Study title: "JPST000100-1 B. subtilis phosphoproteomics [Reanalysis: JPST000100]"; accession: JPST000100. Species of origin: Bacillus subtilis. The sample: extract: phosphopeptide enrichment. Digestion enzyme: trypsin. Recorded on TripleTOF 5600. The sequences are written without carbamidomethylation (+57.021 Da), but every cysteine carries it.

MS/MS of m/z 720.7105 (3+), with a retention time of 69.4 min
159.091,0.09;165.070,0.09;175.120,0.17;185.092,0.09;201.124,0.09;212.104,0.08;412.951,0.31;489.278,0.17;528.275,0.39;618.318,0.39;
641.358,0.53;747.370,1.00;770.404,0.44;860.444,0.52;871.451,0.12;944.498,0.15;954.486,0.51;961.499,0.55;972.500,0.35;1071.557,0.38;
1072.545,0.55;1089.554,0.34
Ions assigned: 175.12: y1 +R, 489.28: y4 +NIS, 618.32: y5 +E, 747.37: y6 +E, 860.44: y7 +I, 961.50: y8 +T, 1089.55: y9 +Q, 528.28: b4, 641.36: b5 +I, 770.40: b6 +E, 871.45: b7 +T, 972.50: b8 +T, 1071.56: b9 +V, 1072.55: y9-17, 954.49: b8-18, 201.12: int(TV)
Top hit: RIEEIETTVQTIEENISR - 99%
Modifications: none
Calculated mass: 2159.1070 Da
Mass error: +1.2 ppm
Matched intensity: 89%
Cleavages seen: 12 of 17
Protein: Putative ATP-binding protein YdiF (ydiF, O05519)
Measured neutral mass: 2159.110 Da
Residues the ladder does not order: R1-E4, N15-S17